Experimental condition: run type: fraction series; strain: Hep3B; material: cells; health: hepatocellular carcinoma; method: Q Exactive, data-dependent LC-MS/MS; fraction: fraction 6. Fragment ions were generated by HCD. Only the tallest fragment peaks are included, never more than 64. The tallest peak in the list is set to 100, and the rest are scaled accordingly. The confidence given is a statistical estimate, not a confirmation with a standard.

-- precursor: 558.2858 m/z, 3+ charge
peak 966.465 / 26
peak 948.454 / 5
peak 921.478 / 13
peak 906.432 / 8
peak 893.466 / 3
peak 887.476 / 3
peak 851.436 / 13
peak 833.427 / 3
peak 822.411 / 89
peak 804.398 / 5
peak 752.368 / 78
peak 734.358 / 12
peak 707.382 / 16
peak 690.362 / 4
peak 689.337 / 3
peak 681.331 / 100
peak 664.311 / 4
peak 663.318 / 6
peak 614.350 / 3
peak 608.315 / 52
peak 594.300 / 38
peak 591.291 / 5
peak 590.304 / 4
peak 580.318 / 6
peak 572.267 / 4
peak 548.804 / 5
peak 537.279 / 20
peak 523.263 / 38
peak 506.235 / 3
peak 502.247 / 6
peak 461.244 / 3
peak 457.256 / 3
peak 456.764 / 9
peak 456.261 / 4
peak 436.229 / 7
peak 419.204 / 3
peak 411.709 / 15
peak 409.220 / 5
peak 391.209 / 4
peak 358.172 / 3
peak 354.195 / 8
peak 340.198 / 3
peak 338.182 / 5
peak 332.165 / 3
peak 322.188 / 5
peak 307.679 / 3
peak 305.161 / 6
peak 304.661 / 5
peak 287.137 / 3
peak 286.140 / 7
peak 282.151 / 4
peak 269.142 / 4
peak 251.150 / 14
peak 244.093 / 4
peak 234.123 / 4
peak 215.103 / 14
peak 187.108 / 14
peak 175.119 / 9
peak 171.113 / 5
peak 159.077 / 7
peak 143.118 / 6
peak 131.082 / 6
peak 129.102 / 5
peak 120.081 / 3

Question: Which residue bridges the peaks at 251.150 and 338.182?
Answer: Here the gap is 87.032, a match for serine (S) with its residue mass of 87.032.

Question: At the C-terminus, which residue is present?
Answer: R, arginine.

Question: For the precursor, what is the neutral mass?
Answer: The calculation (m/z − 1.00728) × 3 returns 1671.836 Da.

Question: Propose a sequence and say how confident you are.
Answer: LHSAQAVDVASASNFR
Estimated confidence: very strong

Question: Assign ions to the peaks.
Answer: 120.081 [immonium F], 131.082 [int SA-CO], 143.118 [int AV-CO], 159.077 [int SA], 171.113 [int AV], 175.119 [y1], 187.108 [int VD-CO], 215.103 [int VD], 251.150 [b2], 269.142 [b5²⁺], 286.140 [int AVD], 287.137 [int SAQ], 304.661 [b6²⁺], 305.161 [y2-NH3], 322.188 [y2], 332.165 [y6-H2O²⁺], 338.182 [b3], 354.195 [b7²⁺], 358.172 [int SAQA], 391.209 [b4-H2O], 409.220 [b4], 411.709 [b8²⁺], 419.204 [y3-NH3], 436.229 [y3], 461.244 [b9²⁺], 506.235 [y4-NH3], 523.263 [y4], 537.279 [b5], 580.318 [a6], 590.304 [b6-H2O], 591.291 [b6-NH3], 594.300 [y5], 608.315 [b6], 663.318 [y6-H2O], 664.311 [y6-NH3], 681.331 [y6], 690.362 [b7-NH3], 707.382 [b7], 734.358 [y7-H2O], 752.368 [y7], 804.398 [b8-H2O], 822.411 [b8], 833.427 [y8-H2O], 851.436 [y8], 921.478 [b9], 948.454 [y9-H2O], 966.465 [y9]

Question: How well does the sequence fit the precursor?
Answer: Compared with the calculated m/z (558.2849), the error amounts to +1.6 ppm.